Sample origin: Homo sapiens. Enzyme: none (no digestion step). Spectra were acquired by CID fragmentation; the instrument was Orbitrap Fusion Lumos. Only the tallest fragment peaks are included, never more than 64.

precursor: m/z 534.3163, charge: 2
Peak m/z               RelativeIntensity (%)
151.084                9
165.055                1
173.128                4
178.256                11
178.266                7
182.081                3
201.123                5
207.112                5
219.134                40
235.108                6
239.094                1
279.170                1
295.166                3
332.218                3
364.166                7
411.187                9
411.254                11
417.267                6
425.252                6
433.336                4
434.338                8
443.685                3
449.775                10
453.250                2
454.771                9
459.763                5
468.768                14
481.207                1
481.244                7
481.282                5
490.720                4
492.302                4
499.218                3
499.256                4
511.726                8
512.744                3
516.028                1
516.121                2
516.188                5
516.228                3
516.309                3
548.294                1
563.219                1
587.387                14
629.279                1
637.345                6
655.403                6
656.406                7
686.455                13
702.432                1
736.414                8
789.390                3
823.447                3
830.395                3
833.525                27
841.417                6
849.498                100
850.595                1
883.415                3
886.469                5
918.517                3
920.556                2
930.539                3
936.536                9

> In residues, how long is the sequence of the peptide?
Residues: 9.

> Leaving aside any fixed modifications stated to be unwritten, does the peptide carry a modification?
The answer is no.

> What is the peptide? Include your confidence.
FSFVRVISL [very high]

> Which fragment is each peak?
* 219.134 = y2
* 332.218 = y3
* 587.387 = y5
* 686.455 = y6
* 833.525 = y7
* 417.267 = y7²⁺
* 920.556 = y8
* 235.108 = b2
* 481.244 = b4
* 637.345 = b5
* 736.414 = b6
* 849.498 = b7
* 425.252 = b7²⁺
* 936.536 = b8
* 468.768 = b8²⁺
* 201.123 = y2-H2O
* 364.166 = b3-H2O
* 918.517 = b8-H2O
* 459.763 = b8-H2O²⁺
* 207.112 = a2
* 453.250 = a4